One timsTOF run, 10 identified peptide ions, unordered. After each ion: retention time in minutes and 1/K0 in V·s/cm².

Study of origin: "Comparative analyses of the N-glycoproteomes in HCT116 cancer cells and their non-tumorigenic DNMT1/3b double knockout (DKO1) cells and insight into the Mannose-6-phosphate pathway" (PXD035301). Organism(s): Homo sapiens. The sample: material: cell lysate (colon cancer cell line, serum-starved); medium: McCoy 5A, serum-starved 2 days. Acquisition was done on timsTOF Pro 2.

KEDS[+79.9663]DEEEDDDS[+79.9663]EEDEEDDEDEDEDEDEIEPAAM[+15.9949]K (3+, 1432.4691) RT 47.5 min; 1/K0 = 1.100
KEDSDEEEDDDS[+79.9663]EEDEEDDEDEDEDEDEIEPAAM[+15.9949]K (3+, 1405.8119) RT 42.2 min; 1/K0 = 1.100
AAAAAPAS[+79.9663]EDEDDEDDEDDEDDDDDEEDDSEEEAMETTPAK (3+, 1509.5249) RT 51.0 min; 1/K0 = 1.148
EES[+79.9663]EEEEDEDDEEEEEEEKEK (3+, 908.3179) RT 22.6 min; 1/K0 = 0.907
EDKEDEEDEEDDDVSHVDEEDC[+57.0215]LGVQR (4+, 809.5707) RT 40.6 min; 1/K0 = 0.865
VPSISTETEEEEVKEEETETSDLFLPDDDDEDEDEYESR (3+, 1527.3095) RT 80.8 min; 1/K0 = 1.214
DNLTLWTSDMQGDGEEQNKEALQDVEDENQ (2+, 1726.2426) RT 75.3 min; 1/K0 = 1.406
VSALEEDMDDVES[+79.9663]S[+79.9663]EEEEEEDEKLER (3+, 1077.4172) RT 62.4 min; 1/K0 = 1.026
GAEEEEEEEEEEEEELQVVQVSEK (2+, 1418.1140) RT 63.2 min; 1/K0 = 1.286
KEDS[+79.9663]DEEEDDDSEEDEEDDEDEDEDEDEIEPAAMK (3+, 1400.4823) RT 50.7 min; 1/K0 = 1.095